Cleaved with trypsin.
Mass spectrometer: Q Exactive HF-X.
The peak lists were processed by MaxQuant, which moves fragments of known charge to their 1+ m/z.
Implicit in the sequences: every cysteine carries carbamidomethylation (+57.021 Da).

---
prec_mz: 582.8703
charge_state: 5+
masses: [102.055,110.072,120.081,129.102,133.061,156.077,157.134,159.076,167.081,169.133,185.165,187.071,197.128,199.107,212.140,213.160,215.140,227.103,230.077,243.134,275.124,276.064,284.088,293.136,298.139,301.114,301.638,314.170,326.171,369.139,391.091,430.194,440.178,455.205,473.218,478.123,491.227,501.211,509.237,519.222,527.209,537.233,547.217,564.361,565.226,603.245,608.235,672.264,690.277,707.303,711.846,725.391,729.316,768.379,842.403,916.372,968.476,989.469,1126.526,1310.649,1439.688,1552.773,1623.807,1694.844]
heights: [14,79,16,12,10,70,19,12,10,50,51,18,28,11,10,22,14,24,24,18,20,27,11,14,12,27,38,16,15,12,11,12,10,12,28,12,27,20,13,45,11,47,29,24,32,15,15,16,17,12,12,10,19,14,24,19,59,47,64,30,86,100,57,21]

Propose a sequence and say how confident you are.
IVDCDSPEANDAALEALHFINANHHH
P(correct): 99%
Could also be: nothing close

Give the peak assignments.
imm E (102.055), imm H (110.072), imm F (120.081), y1 (156.077), internal-DA-CO (159.076), a2 (185.165), internal-DA (187.071), internal-PE-CO (199.107), b2 (213.160), internal-LE-CO (215.140), internal-PE (227.103), internal-ND (230.077), internal-LE (243.134), y2-H2O (275.124), internal-DC (276.064), y2 (293.136), internal-PEA (298.139), internal-AND (301.114), internal-ALE (314.170), internal-DCD (391.091), y3 (430.194), internal-DCDS (478.123), y4-NH3 (527.209), b5 (603.245), b6-H2O (672.264), b6 (690.277), y6 (729.316), y13-NH3++ (768.379), y7 (842.403), b8 (916.372), y8 (989.469), y9 (1126.526), y11 (1310.649), y12 (1439.688), y13 (1552.773), y14 (1623.807), y15 (1694.844)